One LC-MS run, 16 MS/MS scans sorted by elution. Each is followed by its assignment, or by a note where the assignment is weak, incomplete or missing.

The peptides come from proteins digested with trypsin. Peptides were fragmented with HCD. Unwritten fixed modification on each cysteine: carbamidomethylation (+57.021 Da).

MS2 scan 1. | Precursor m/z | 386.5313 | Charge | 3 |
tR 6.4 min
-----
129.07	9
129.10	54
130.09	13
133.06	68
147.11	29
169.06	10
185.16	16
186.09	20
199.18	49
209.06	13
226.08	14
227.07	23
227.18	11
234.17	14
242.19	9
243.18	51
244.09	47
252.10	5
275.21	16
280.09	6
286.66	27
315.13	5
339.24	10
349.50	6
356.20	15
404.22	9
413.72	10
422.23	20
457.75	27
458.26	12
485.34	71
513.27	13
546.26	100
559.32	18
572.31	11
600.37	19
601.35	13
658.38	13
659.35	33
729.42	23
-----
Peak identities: 129.10 y1-H2O; 130.09 y1-NH3; 147.11 y1; 186.09 AN internal; 226.08 b2-H2O; 227.07 b2-NH3; 242.19 LK internal; 243.18 y4²⁺; 244.09 b2; 275.21 y2; 315.13 b3; 339.24 PLK internal; 356.20 y6-H2O²⁺; 413.72 y7-NH3²⁺; 422.23 y7²⁺; 457.75 y8²⁺; 485.34 y4; 513.27 y9-NH3²⁺; 600.37 y5; 729.42 y6
Candidate: DQANEDPLKK
Confidence: 99%
Modified residues: none; Chemical formula: C48H80N14O19; Error: -0.3 ppm; Matched intensity: 52%; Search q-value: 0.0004; Protein match: RNA-binding protein Musashi-like 2 (Msi2, A0A2B4SZY0)

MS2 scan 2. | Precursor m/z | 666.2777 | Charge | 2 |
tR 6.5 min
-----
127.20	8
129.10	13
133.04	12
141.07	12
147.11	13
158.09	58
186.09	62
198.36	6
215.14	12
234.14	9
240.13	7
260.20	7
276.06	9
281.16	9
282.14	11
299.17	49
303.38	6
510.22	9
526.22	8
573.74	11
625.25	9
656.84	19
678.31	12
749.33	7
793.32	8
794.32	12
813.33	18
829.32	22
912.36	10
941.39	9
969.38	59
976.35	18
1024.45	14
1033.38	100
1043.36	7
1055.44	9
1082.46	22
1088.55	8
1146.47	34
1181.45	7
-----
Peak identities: 129.10 y1-H2O; 147.11 y1; 158.09 a2; 186.09 b2; 234.14 y2; 281.16 b3-H2O; 282.14 b3-NH3; 299.17 b3; 510.22 y4; 573.74 y10²⁺; 625.25 y5; 749.33 y7-CH4SO; 813.33 y7; 912.36 y8-CH4SO; 969.38 y9-CH4SO; 976.35 y8; 1033.38 y9; 1082.46 y10-CH4SO; 1146.47 y10
Candidate: NALGM[Dioxidation]STDEM[Oxidation]SK
Confidence: 90%
Modified residues: dioxidation on M5 and oxidation on M10; Chemical formula: C50H86N14O24S2; Error: +2.1 ppm; Matched intensity: 71%; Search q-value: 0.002; Protein match: 6-phosphogluconate dehydrogenase, decarboxylating (PGD, A0A2B4S625)

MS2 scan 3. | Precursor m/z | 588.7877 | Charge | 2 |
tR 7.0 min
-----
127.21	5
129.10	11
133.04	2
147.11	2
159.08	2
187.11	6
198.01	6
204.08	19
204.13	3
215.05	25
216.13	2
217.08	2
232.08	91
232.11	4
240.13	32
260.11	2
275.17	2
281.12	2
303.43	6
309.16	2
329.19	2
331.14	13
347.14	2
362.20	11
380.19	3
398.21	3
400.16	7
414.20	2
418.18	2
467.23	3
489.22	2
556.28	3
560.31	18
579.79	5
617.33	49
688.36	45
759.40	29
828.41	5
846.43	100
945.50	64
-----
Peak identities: 129.10 y1-H2O; 133.04 C(cam) immonium; 147.11 y1; 159.08 SA internal; 187.11 y2-NH3; 204.08 a2; 204.13 y2; 232.08 b2; 232.11 CV-CO internal; 260.11 CV internal; 275.17 y3; 331.14 b3; 347.14 CVS internal; 362.20 y4; 400.16 b4-H2O; 414.20 PTSAG internal; 418.18 b4; 560.31 y6; 579.79 parent-H2O²⁺; 617.33 y7; 688.36 y8; 759.40 y9; 828.41 y10-H2O; 846.43 y10; 945.50 y11
Candidate: ACVSAAGPTSAGK
Confidence: 75%

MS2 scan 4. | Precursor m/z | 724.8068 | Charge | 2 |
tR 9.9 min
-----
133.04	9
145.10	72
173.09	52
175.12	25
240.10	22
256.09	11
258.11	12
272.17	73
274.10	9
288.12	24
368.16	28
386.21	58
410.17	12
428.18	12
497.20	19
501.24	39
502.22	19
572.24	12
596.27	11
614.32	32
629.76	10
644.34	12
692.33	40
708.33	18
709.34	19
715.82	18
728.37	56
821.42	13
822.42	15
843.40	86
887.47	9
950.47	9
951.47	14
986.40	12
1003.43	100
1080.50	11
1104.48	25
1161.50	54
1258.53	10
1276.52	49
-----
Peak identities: 133.04 C(cam) immonium; 145.10 a2; 173.09 b2; 175.12 y1; 256.09 DGT-H2O internal; 272.17 y2; 274.10 DGT internal; 288.12 b3; 386.21 y3; 428.18 b5-H2O; 501.24 y4; 502.22 y8²⁺; 572.24 y10-H2O²⁺; 614.32 y5; 629.76 y11-H2O²⁺; 728.37 y6; 843.40 y7; 986.40 y8-NH3; 1003.43 y8; 1104.48 y9; 1161.50 y10; 1276.52 y11
Candidate: TADGTCN[Deamidated]NLDNPR
Confidence: 95%
Modified residues: deamidation on N7; Chemical formula: C55H89N19O25S; Error: -0.5 ppm; Matched intensity: 74%; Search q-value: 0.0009

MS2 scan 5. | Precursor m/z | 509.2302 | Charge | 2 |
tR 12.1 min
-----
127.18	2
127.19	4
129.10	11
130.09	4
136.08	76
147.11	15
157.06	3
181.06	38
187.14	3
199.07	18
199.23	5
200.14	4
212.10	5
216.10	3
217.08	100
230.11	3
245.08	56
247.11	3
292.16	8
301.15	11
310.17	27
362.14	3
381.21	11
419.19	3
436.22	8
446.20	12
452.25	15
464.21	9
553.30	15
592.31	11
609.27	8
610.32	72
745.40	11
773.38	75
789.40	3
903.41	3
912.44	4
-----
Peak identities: 129.10 y1-H2O; 130.09 y1-NH3; 136.08 Y immonium; 147.11 y1; 212.10 GTA-H2O internal; 217.08 a2; 230.11 GTA internal; 245.08 b2; 292.16 y2-H2O; 301.15 GTAA internal; 310.17 y2; 381.21 y3; 452.25 y4; 553.30 y5; 592.31 y6-H2O; 610.32 y6; 773.38 y7
Candidate: DEYGTAAYK
Confidence: 99%
Modified residues: none; Chemical formula: C45H64N10O17; Error: +0.7 ppm; Matched intensity: 78%; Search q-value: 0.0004

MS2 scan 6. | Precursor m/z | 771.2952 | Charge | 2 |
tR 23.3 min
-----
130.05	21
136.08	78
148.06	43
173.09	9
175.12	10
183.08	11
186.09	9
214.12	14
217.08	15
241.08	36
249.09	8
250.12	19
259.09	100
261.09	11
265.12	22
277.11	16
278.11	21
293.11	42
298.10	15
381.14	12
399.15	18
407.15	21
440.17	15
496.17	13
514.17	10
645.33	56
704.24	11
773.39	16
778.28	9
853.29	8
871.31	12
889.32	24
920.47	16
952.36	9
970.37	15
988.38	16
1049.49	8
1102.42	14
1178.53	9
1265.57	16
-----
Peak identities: 130.05 y1-H2O; 136.08 Y immonium; 148.06 y1; 173.09 a2; 183.08 b2-H2O; 186.09 GQ internal; 214.12 VN internal; 217.08 DT internal; 250.12 NY-CO internal; 259.09 y2-H2O; 265.12 YE-CO internal; 278.11 NY internal; 293.11 YE internal; 298.10 b3-H2O; 399.15 b4-H2O; 407.15 NYE internal; 440.17 y3; 514.17 b5-H2O; 704.24 b7; 871.31 b9-H2O; 889.32 b9; 970.37 b10-H2O; 988.38 b10; 1102.42 b11
Candidate: EADTDGDGQVNYEE
Confidence: 90%
Modified residues: none; Chemical formula: C61H88N16O31; Error: -2.8 ppm; Matched intensity: 69%; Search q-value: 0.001; Protein match: Calmodulin (3, A0A2B4SJR0)

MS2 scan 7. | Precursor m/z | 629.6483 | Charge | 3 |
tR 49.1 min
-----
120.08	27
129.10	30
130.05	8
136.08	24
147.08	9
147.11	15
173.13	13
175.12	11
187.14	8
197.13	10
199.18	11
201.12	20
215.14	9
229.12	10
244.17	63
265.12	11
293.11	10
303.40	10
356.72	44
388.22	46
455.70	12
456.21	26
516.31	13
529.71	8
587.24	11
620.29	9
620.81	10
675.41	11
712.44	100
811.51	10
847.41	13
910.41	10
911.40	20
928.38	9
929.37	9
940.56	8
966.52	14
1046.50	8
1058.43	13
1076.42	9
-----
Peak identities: 129.10 y1-H2O; 147.11 y1; 356.72 y7²⁺; 388.22 y4; 516.31 y5; 587.24 b5; 712.44 y7; 811.51 y8; 928.38 b9-H2O; 929.37 b9-NH3
Candidate: CPTVESNGTEVPVKPGSK selected as M+1
Confidence: 45%
Lower-ranked matches: CPTVESN[Deamidated]GTEVPVKPGSK [40%]
The extra dalton could be deamidation or an isotope peak.

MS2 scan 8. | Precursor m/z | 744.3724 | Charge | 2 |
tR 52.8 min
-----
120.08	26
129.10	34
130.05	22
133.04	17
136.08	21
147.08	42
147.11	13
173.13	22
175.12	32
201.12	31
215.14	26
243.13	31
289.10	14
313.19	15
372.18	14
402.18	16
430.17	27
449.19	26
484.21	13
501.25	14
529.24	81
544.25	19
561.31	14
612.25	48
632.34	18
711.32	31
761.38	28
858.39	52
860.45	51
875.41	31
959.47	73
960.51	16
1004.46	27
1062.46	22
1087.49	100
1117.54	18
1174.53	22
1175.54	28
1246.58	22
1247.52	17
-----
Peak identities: 120.08 F immonium; 129.10 y1-H2O; 147.11 y1; 201.12 y2-NH3; 402.18 a4; 430.17 b4; 501.25 a5; 529.24 b5; 561.31 y7; 632.34 y8; 761.38 y9; 860.45 y10
Candidate: QGFN[Ammonia-loss]VVVEAGAGTGAK
Confidence: 25%
Lower-ranked matches: Q[Ammonia-loss]GFNVVVEAGAGTGAK [15%]
Too few site-determining ions to place the modification firmly.

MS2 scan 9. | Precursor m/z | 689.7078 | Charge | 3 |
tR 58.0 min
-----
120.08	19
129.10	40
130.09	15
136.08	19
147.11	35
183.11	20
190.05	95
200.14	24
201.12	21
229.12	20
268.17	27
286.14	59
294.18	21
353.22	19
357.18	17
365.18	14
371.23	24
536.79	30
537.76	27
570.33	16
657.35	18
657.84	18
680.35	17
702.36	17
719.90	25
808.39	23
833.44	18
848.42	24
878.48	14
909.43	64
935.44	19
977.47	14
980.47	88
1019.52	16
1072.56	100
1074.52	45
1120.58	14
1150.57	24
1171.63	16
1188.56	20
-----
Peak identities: 129.10 y1-H2O; 130.09 y1-NH3; 147.11 y1; 200.14 a2; 201.12 y2-NH3; 268.17 PAV internal; 536.79 y11²⁺; 570.33 y6-H2O; 719.90 y15²⁺; 878.48 b10-H2O; 1072.56 y11; 1171.63 y12
Candidate: QVATASAPAVVPSGDKIGEAAK
Confidence: 60%

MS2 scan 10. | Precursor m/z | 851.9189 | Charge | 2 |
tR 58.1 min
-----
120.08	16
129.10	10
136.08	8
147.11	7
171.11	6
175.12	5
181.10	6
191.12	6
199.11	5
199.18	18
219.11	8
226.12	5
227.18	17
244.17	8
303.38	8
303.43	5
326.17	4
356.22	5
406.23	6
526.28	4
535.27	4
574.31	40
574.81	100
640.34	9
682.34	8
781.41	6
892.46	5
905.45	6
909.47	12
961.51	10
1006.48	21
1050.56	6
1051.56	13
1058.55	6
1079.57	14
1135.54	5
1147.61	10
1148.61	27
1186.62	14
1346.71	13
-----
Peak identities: 120.08 F immonium; 129.10 y1-H2O; 147.11 y1; 191.12 a2; 219.11 b2; 406.23 y4; 535.27 y5; 682.34 y6; 781.41 y7; 892.46 y8-NH3; 909.47 y8; 1079.57 y10
Candidate: FAQQM[Oxidation]GIQVFETSAK selected as M+2
Confidence: 70%
Lower-ranked matches: FAEQM[Oxidation]GIQVFETSAK selected as M+1 [20%]; FAQ[Deamidated]QM[Oxidation]GIQVFETSAK selected as M+1 [5%]; FAQQ[Deamidated]M[Oxidation]GIQVFETSAK selected as M+1 [5%]

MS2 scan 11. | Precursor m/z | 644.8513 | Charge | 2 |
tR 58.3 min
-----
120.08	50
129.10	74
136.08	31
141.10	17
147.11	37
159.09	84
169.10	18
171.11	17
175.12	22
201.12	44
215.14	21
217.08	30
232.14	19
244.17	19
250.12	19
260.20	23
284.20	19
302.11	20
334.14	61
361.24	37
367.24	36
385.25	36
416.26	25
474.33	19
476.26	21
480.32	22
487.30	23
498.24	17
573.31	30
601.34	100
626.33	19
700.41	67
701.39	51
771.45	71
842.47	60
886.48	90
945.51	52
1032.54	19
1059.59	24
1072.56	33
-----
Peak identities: 120.08 F immonium; 129.10 y1-H2O; 147.11 y1; 244.17 y2; 573.31 y11²⁺; 701.39 y7; 945.51 y9; 1032.54 y10
Candidate: AALSPFPSSVSPK selected as M+1
Confidence: 99%
Modified residues: none; Chemical formula: C59H94N14O18; Matched intensity: 22%; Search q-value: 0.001

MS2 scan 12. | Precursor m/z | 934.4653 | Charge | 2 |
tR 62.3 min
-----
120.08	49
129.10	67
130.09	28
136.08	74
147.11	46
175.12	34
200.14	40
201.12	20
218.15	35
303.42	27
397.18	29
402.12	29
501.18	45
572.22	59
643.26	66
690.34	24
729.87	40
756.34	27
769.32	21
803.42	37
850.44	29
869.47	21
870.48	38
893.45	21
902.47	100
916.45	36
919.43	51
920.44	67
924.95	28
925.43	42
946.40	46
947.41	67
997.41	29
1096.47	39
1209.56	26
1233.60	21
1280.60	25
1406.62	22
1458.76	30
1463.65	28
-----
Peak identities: 129.10 y1-H2O; 130.09 y1-NH3; 136.08 Y immonium; 147.11 y1; 200.14 y2-H2O; 201.12 y2-NH3; 218.15 y2; 729.87 y13²⁺; 924.95 parent-H2O²⁺; 925.43 parent-NH3²⁺; 1233.60 y11; 1458.76 y13
Candidate: TGYSPQDDTTLELLDAK selected as M+1
Confidence: 65%

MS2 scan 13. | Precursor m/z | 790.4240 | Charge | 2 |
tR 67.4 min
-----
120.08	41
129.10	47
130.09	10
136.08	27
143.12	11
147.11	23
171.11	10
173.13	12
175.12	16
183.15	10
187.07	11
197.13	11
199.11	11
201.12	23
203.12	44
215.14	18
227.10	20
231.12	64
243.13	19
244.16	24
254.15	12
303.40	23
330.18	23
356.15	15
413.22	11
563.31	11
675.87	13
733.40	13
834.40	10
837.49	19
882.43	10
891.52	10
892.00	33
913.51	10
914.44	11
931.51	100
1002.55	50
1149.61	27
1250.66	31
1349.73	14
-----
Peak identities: 120.08 F immonium; 129.10 y1-H2O; 130.09 y1-NH3; 143.12 GL-CO internal; 147.11 y1; 171.11 GL internal; 173.13 VT-CO internal; 199.11 PT internal; 201.12 VT internal; 203.12 a2; 231.12 b2; 330.18 b3; 413.22 b4-H2O; 563.31 y5; 733.40 y7; 913.51 y9-H2O; 931.51 y9; 1002.55 y10; 1149.61 y11; 1250.66 y12; 1349.73 y13
Candidate: MVVTFAPTGLSTEVK
Confidence: 99%
Modified residues: none; Chemical formula: C71H118N16O22S; Error: +0.5 ppm; Matched intensity: 65%; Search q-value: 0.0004

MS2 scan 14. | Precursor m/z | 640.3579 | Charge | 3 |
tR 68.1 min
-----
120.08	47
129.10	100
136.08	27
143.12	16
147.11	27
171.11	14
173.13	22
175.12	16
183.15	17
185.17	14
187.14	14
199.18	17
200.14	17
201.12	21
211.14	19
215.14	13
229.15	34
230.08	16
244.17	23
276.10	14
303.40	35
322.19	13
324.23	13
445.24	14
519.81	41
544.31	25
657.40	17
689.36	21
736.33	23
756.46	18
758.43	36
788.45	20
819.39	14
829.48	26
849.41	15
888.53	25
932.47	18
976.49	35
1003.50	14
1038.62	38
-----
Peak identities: 129.10 y1-H2O; 147.11 y1; 244.17 y2; 445.24 y4; 544.31 y5; 657.40 y6; 829.48 y8; 976.49 b11
Candidate: GTHPIGVGAEGIATIVSNPK selected as M+1
Confidence: 90%
Modified residues: none; Chemical formula: C84H140N24O27; Matched intensity: 28%; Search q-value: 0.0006

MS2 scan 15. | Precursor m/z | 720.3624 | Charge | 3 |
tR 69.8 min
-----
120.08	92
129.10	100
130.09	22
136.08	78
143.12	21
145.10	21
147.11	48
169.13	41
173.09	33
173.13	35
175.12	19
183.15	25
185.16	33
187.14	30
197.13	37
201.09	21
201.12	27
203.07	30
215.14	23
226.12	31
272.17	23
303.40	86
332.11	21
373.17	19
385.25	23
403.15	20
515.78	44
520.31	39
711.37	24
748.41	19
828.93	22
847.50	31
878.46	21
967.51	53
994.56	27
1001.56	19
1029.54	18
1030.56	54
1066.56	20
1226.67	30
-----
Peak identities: 120.08 F immonium; 175.12 y1; 203.07 b2; 272.17 y2; 332.11 b3; 385.25 y3; 403.15 b4; 828.93 y14²⁺; 878.46 y15²⁺
Candidate: SDEAVNLAFHIM[Oxidation]NTVDIPR selected as M+1
Confidence: 85%
Modified residues: oxidation on M12; Chemical formula: C93H148N26O31S; Matched intensity: 20%; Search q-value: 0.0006; Protein match: Choloylglycine hydrolase (cbh, A0A2B4RLB4)

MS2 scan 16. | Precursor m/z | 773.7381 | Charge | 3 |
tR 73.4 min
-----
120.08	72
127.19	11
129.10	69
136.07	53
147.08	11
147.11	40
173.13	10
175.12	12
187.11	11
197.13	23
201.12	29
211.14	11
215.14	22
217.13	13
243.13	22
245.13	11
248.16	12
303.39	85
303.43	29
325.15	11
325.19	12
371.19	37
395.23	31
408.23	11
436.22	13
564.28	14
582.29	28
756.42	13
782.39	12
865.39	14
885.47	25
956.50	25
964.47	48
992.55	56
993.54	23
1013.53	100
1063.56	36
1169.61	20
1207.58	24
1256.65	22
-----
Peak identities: 120.08 F immonium; 129.10 y1-H2O; 147.11 y1; 187.11 VS internal; 197.13 TI-H2O internal; 215.14 TI internal; 248.16 y2; 325.19 GPGL internal; 395.23 y3; 436.22 b5-H2O; 564.28 b6-H2O; 582.29 b6; 756.42 y6; 865.39 b9; 885.47 y7; 956.50 y8; 964.47 b10; 1013.53 y9; 1063.56 b11; 1169.61 y11; 1207.58 b13; 1256.65 y12
Candidate: EGPGLQPEGVVSGVGAEFTIFTK
Confidence: 99%
Modified residues: none; Chemical formula: C105H163N25O34; Error: +5.6 ppm; Matched intensity: 60%; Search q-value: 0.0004